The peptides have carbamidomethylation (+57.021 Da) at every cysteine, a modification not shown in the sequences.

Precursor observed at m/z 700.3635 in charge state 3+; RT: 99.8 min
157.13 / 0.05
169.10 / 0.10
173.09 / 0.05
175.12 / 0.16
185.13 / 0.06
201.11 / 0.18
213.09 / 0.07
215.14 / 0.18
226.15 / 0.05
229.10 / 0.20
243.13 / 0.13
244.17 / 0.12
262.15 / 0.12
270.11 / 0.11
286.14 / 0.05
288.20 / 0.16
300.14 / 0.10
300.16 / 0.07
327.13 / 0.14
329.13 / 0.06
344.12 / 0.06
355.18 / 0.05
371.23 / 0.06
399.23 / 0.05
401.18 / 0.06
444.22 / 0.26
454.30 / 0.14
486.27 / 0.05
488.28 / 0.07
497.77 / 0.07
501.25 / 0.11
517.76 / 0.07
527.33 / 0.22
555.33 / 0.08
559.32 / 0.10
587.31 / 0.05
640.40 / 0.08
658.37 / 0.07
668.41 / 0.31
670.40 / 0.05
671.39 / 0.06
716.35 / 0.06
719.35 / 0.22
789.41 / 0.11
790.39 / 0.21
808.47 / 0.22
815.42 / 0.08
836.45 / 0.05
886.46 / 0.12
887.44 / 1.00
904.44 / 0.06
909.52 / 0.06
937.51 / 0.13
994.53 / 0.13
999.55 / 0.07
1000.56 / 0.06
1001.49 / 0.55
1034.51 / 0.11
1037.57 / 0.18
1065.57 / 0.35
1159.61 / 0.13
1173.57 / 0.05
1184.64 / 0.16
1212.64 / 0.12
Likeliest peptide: ADRLVLPGDGAFPACAAELR [high]
PTMs: only the fixed ones; Mass error: +2.7 ppm; Bonds covered: 12 of 19; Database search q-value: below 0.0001; Protein's organism: Ruegeria pomeroyi; Observed mass: 2098.069 Da
Matched peaks:
887.44,y8
1065.57,b11
668.41,b6
444.22,y8²⁺
527.33,a5
719.35,y6
790.39,y7
1037.57,a11
215.14,internal EL-CO
288.20,y2
175.12,y1
1184.64,a12
327.13,internal PGDG
243.13,internal EL
937.51,b9
994.53,b10
1212.64,b12
1034.51,y9
270.11,internal PGD
559.32,y5
169.10,internal PA
555.33,b5
517.76,y9²⁺
488.28,y4
497.77,b10²⁺
909.52,a9
329.13,internal PAC

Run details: Species listed for the study: Alteromonas macleodii and Ruegeria pomeroyi DSS-3. The sample: strain: DSS-3; material: cells; medium: glucose + acetate. The peptides result from digestion with trypsin. The instrument in this experiment was Orbitrap Fusion.